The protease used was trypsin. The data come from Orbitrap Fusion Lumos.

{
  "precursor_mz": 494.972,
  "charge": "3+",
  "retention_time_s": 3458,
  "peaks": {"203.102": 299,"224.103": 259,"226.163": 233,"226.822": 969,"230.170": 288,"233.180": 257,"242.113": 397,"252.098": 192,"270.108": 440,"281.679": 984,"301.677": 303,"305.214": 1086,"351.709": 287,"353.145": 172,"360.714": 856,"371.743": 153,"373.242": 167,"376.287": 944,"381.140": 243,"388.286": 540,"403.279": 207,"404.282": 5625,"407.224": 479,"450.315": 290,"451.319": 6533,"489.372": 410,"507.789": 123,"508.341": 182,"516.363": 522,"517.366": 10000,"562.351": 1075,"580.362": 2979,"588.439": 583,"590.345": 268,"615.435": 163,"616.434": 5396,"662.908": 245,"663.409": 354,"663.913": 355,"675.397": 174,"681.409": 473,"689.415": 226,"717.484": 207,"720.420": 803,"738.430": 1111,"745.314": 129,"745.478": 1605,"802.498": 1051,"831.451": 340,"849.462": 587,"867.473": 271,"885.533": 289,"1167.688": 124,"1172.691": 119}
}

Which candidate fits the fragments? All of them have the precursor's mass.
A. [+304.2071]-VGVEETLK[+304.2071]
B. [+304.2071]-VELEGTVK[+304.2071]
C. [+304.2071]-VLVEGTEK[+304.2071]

(C)
Matched b and y ions per candidate: 4 for A, 3 for B and 11 for C.

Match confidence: very strong, 99%
Labelled peaks: 517.366 b2, 451.319 y1, 404.282 b1, 616.434 b3, 580.362 y2, 745.478 b4, 738.430 y4, 305.214 tag ion, 562.351 y2-H2O, 802.498 b5, 281.679 y2-H2O++, 376.287 a1, 360.714 y4-H2O++, 720.420 y4-H2O, 849.462 y5-H2O, 588.439 a3, 681.409 y3, 489.372 a2, 885.533 b6-H2O, 867.473 y5, 226.163 y1++, 717.484 a4